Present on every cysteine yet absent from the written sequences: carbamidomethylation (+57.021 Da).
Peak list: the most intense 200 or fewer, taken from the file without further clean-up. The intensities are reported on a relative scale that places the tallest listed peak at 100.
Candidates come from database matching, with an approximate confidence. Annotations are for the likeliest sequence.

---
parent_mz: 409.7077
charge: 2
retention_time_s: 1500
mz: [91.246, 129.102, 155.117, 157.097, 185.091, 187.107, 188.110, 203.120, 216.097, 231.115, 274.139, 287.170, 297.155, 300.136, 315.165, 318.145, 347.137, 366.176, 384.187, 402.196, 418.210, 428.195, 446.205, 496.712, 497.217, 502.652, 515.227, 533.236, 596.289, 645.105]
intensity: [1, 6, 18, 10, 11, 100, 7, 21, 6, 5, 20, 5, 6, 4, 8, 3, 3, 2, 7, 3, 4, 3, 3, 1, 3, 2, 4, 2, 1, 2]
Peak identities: 129.10 GV-CO internal, 157.10 GV internal, 185.09 SP internal, 187.11 y2, 188.11 y2+i, 203.12 a2, 216.10 SAG internal, 231.12 b2, 274.14 y3, 300.14 b3-H2O, 315.17 SAGV internal, 318.15 b3, 347.14 MSAG internal, 418.21 a5, 428.20 b5-H2O, 446.21 b5
Peptide call: VMSAGVSPA
Match probability: 0.99
Molecular formula: C34H59N9O12S; Explained intensity: 79%; Protein match: Uncharacterized protein MSMEG_4692/MSMEI_4575 (MSMEG_4692, A0R1B5); Residues: 149-157; Measured neutral mass: 817.401 Da

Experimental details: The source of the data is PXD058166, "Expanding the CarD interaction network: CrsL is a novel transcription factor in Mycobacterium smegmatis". The sample analysed here came from Mycolicibacterium smegmatis. Sample details: material: cells; genotype: ApeB-FLAG; treatment: anhydrotetracycline induction; dose: 10 ng/mL anhydrotetracycline; time: stationary phase (24 h); medium: Middlebrook 7H9 with 0.2% glycerol and 0.05% Tween 80; extract: anti-FLAG immunoprecipitation eluate. Digested with trypsin. The measurements used Orbitrap Fusion Lumos as the mass spectrometer and HCD for fragmentation.